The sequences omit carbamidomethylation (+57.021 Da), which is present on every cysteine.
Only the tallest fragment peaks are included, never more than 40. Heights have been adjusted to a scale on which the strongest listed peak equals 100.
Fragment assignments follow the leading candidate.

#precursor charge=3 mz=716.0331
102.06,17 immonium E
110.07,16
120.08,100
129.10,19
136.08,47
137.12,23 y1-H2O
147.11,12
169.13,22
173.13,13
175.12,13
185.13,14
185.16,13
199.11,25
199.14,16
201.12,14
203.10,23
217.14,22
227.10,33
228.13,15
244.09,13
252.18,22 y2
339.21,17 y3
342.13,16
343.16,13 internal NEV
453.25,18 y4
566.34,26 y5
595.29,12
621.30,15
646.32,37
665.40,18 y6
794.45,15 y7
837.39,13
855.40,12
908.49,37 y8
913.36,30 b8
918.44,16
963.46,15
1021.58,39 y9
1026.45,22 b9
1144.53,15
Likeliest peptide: SDSK(+8)EDENLVINEVINSPK(+8), probability 99%
PTMs: a heavy SILAC label on K4 and a heavy SILAC label on K19
Chemical formula: C77[13C]12H148N20[15N]4O36
Precursor mass error: +0.1 ppm
Intensity explained: 34%
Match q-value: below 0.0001
Source protein: N-acetyltransferase ESCO1 (ESCO1, Q5FWF5)
Residues: 184-202
Precursor neutral mass: 2145.077 Da
Order not fixed by the main ion series: S1-N8, P18-K19

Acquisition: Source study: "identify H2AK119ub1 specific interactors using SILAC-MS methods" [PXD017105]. Species of origin: Homo sapiens. Recorded for this sample: strain: HEK293T; material: nuclear extract pull-down; extract: mononucleosome pull-down, in-gel digest; bait: H2AK119ub1 mononucleosome and unmodified H2A mononucleosome mixed. Cleaved with trypsin. Acquisition: HCD on Q Exactive.